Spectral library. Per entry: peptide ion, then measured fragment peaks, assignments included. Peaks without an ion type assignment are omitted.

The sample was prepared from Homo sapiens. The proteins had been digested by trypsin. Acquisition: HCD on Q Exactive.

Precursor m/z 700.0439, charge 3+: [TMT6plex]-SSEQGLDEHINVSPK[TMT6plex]
m_z:473.328, y:100, id:y2 | m_z:1075.510, y:86, id:b8 | m_z:946.467, y:65, id:b7 | m_z:560.360, y:48, id:y3 | m_z:606.788, y:44, id:b9²⁺ | m_z:773.472, y:39, id:y5 |
m_z:230.170, y:38, id:tag ion | m_z:376.275, y:33, id:y1 | m_z:718.357, y:23, id:b5 | m_z:831.441, y:18, id:b6 | m_z:533.277, y:18, id:b3 | m_z:661.333, y:17, id:b4 |
m_z:720.352, y:16, id:b11²⁺ | m_z:659.429, y:15, id:y4 | m_z:267.108, y:15, id:int(EH) | m_z:886.555, y:15, id:y6 | m_z:1047.518, y:12, id:a8 | m_z:249.098, y:12, id:int(EH-H2O) |
m_z:223.155, y:7, id:int(HI-CO) | m_z:803.444, y:7, id:a6 | m_z:317.202, y:7, id:b1 | m_z:756.445, y:6, id:y5-NH3 | m_z:542.350, y:5, id:y3-H2O | m_z:663.331, y:5, id:b10²⁺ |
m_z:251.150, y:5, id:int(HI) | m_z:286.139, y:5, id:int(GLD) | m_z:1212.565, y:5, id:b9 | m_z:597.781, y:4, id:b9-H2O²⁺ | m_z:928.454, y:4, id:b7-H2O | m_z:404.234, y:2, id:b2 |
m_z:239.114, y:2, id:int(EH-CO) | m_z:228.134, y:2, id:int(IN) | m_z:245.077, y:2, id:int(DE) | m_z:633.342, y:2, id:a4 | m_z:869.531, y:2, id:y6-NH3 | m_z:380.193, y:2, id:int(EHI) |
m_z:365.194, y:2, id:int(HIN) | m_z:414.198, y:2, id:int(QGLD)
Probability correct: 99%

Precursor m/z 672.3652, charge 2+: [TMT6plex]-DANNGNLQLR
m_z:815.385, y:100, id:b6 | m_z:999.533, y:95, id:y9 | m_z:175.119, y:72, id:y1 | m_z:345.197, y:62, id:b1 | m_z:230.170, y:48, id:tag ion | m_z:928.473, y:39, id:b7 |
m_z:663.852, y:34, id:p-NH3²⁺ | m_z:530.277, y:33, id:b3 | m_z:1056.529, y:28, id:b8 | m_z:158.092, y:28, id:y1-NH3 | m_z:701.341, y:26, id:b5 | m_z:416.234, y:21, id:b2 |
m_z:644.321, y:18, id:b4 | m_z:271.177, y:14, id:y2-NH3 | m_z:900.477, y:14, id:a7 | m_z:700.408, y:14, id:y6 | m_z:663.362, y:13, id:p-H2O²⁺ | m_z:787.391, y:13, id:a6 |
m_z:288.203, y:13, id:y2 | m_z:814.450, y:13, id:y7 | m_z:626.361, y:12, id:y5-NH3 | m_z:388.240, y:12, id:a2 | m_z:798.356, y:11, id:b6-NH3 | m_z:242.150, y:10, id:int(LQ) |
m_z:1028.534, y:9, id:a8 | m_z:1039.500, y:9, id:b8-NH3 | m_z:797.428, y:9, id:y7-NH3 | m_z:616.325, y:8, id:a4 | m_z:416.261, y:8, id:y3 | m_z:982.508, y:7, id:y9-NH3 |
m_z:529.346, y:7, id:y4
Probability correct: 99%

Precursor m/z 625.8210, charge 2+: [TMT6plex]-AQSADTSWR
m_z:549.279, y:100, id:y4 | m_z:702.363, y:79, id:b5 | m_z:230.171, y:53, id:tag ion | m_z:159.092, y:50, id:immonium W | m_z:175.119, y:49, id:y1 | m_z:301.208, y:33, id:b1 |
m_z:890.445, y:25, id:b7 | m_z:344.173, y:23, id:y2-NH3 | m_z:429.267, y:20, id:b2 | m_z:273.213, y:19, id:a1 | m_z:803.411, y:17, id:b6 | m_z:872.433, y:17, id:b7-H2O |
m_z:158.093, y:16, id:y1-NH3 | m_z:516.299, y:16, id:b3 | m_z:587.336, y:15, id:b4 | m_z:822.376, y:11, id:y7 | m_z:246.124, y:9, id:int(SW-CO) | m_z:950.428, y:9, id:y8 |
m_z:862.453, y:8, id:a7 | m_z:274.118, y:8, id:int(SW) | m_z:361.199, y:7, id:y2 | m_z:401.271, y:6, id:a2 | m_z:488.304, y:6, id:a3 | m_z:785.401, y:6, id:b6-H2O |
m_z:775.415, y:6, id:a6 | m_z:448.231, y:5, id:y3 | m_z:664.307, y:5, id:y5 | m_z:531.267, y:3, id:y4-H2O | m_z:559.338, y:2, id:a4 | m_z:616.815, y:2, id:p-H2O²⁺ |
m_z:647.283, y:2, id:y5-NH3 | m_z:735.342, y:2, id:y6 | m_z:932.425, y:2, id:y8-H2O | m_z:431.204, y:2, id:y3-NH3
Probability correct: 99%

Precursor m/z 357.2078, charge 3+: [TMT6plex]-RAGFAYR
m_z:120.081, y:100, id:immonium F | m_z:230.170, y:98, id:tag ion | m_z:136.076, y:90, id:immonium Y | m_z:175.119, y:88, id:y1 | m_z:497.302, y:80, id:b3-NH3 | m_z:409.219, y:65, id:y3 |
m_z:440.282, y:39, id:b2-NH3 | m_z:158.092, y:31, id:y1-NH3 | m_z:338.181, y:27, id:y2 | m_z:556.286, y:25, id:y4 | m_z:207.113, y:24, id:int(AY-CO) | m_z:193.639, y:22, id:b1²⁺ |
m_z:331.201, y:21, id:b4²⁺ | m_z:366.720, y:21, id:b5²⁺ | m_z:613.309, y:13, id:y5 | m_z:257.668, y:11, id:b3²⁺ | m_z:321.155, y:11, id:y2-NH3 | m_z:684.344, y:10, id:y6 |
m_z:644.374, y:10, id:b4-NH3 | m_z:235.107, y:8, id:int(AY)
Probability correct: 99%

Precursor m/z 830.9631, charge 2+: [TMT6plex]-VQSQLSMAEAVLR
m_z:230.170, y:100, id:tag ion | m_z:329.239, y:43, id:b1 | m_z:175.119, y:38, id:y1 | m_z:301.244, y:32, id:a1 | m_z:1332.696, y:29, id:y12 | m_z:1204.633, y:28, id:y11 |
m_z:457.297, y:26, id:b2 | m_z:458.309, y:24, id:y4 | m_z:872.506, y:21, id:b6 | m_z:672.388, y:19, id:b4 | m_z:785.472, y:18, id:b5 | m_z:1203.625, y:15, id:b9 |
m_z:876.461, y:14, id:y8 | m_z:271.176, y:13, id:y2-NH3 | m_z:854.491, y:12, id:b6-H2O | m_z:989.542, y:12, id:y9 | m_z:822.453, y:10, id:p-NH3²⁺ | m_z:1274.662, y:10, id:b10 |
m_z:1117.598, y:9, id:y10 | m_z:1074.582, y:9, id:b8 | m_z:1315.671, y:9, id:y12-NH3 | m_z:544.329, y:8, id:b3 | m_z:1003.544, y:8, id:b7 | m_z:658.390, y:8, id:y6 |
m_z:644.395, y:7, id:a4 | m_z:789.427, y:7, id:y7 | m_z:201.087, y:7, id:int(AE) | m_z:516.334, y:6, id:a3 | m_z:1314.690, y:6, id:y12-H2O | m_z:288.203, y:6, id:y2 |
m_z:985.527, y:5, id:b7-H2O | m_z:821.961, y:5, id:p-H2O²⁺ | m_z:158.092, y:5, id:y1-NH3 | m_z:272.124, y:5, id:int(AEA)
Probability correct: 99%